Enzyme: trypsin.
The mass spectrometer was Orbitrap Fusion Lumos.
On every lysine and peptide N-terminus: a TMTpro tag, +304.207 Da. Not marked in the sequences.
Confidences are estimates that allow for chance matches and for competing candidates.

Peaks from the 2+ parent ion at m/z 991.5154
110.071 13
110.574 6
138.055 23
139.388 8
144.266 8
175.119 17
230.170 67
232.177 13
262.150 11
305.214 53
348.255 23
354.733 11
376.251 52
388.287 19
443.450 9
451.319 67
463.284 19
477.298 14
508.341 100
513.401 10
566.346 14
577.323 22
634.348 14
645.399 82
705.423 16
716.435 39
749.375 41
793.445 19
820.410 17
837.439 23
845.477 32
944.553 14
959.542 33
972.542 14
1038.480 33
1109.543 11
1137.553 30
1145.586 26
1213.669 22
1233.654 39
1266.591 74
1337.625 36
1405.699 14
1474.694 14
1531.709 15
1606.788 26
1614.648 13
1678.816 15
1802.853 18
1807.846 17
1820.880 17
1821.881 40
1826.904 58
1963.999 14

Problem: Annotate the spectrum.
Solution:
- 508.341: y(2)
- 645.399: y(3)
- 1266.591: b(9)
- 451.319: y(1)
- 305.214: tag ion
- 376.251: b(1)
- 749.375: b(5)
- 1233.654: y(8)
- 716.435: y(4)
- 1337.625: b(10)
- 1038.480: b(7)
- 845.477: y(5)
- 1137.553: b(8)
- 1606.788: y(12)
- 1145.586: y(7)-17
- 348.255: a(1)
- 577.323: b(3)
- 463.284: b(2)
- 820.410: b(6)
- 1531.709: b(12)
- 944.553: y(6)
- 1405.699: y(10)
- 1474.694: b(11)
- 634.348: b(4)
- 110.071: imm(H)

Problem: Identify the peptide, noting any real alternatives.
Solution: ASNGDAW(diox)VEAHGK [probable]

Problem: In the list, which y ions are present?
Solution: y1, y2, y3, y4, y5, y6, y8, y10 and y12.

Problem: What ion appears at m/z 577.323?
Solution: m/z 577.323, ion b(3), the first 3 residues (ASN), charge 1+.

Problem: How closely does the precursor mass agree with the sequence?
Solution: Calculation gives m/z 991.5148, hence an error of +0.6 ppm.

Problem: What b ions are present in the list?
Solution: b1, b2, b3, b4, b5, b6, b7, b8, b9, b10, b11 and b12.